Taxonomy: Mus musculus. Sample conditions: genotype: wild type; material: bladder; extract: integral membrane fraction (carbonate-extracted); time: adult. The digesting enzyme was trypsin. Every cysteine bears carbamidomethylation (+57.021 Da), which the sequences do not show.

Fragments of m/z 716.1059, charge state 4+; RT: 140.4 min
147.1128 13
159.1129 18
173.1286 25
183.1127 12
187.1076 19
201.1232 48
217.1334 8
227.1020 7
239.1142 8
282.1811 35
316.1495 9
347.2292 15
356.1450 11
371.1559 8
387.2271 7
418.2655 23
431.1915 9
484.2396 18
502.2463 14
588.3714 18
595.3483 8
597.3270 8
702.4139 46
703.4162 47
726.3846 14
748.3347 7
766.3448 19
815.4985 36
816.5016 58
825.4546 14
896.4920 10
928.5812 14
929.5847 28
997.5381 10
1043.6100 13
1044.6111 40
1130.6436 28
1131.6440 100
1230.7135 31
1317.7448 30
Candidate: THPSQSQPFADLSPEELTAVMSFLTK (0.90)
Modified residues: none
Elemental formula: C127H197N31O42S
Share of listed intensity explained: 12%
Bonds covered: 8 of 25
Neutral mass: 2860.394 Da
Explained peaks: 766.34 [b7+], 825.45 [y7+], 726.38 [y6+], 147.11 [y1+], 896.49 [y8+], 997.54 [y9+], 595.35 [y5+], 239.11 [b2+], 748.33 [b7-H2O+]
Likely co-fragmented peptide: ISVSDLINGIASLK, charge 2, m/z 715.42; its peaks: 201.12 [b2+], 347.23 [y3+], 387.23 [b4+], 418.27 [y4+], 588.37 [y6+], 702.41 [y7+], 815.50 [y8+], 928.58 [y9+], 1043.61 [y10+], 1130.64 [y11+]